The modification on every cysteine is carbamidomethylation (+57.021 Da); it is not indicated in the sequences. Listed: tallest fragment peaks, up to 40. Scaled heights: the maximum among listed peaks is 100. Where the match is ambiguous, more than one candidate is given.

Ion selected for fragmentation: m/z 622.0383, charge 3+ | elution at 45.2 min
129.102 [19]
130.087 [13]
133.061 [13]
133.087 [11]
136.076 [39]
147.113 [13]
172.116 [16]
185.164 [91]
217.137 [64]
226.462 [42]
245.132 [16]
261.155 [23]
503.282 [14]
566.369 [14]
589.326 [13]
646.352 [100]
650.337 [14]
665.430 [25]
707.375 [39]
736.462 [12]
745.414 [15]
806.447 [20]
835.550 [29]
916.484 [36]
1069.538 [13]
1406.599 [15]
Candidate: KPIGVAVLGLGNVGSEVVR 0.90
PTMs: none | Elemental formula: C83H146N24O24 | Calculated monoisotopic mass: 1863.0942 Da | Mass error: -0.6 ppm | Matched intensity: 32% | Cleavages seen: 7 of 18 | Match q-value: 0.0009 | Measured neutral mass: 1863.093 Da
Fragment assignments: 566.369: b6, 589.326: y5, 646.352: y6, 665.430: b7, 745.414: y7, 835.550: b9, 916.484: y9

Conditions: Recorded for this sample: organism: Mycobacterium smegmatis; material: cell lysate immunoprecipitate; treatment: anti-FLAG pull-down; time: 12 h growth. Protein cleavage by trypsin. Mass spectrometer orbitrap, fragmentation HCD.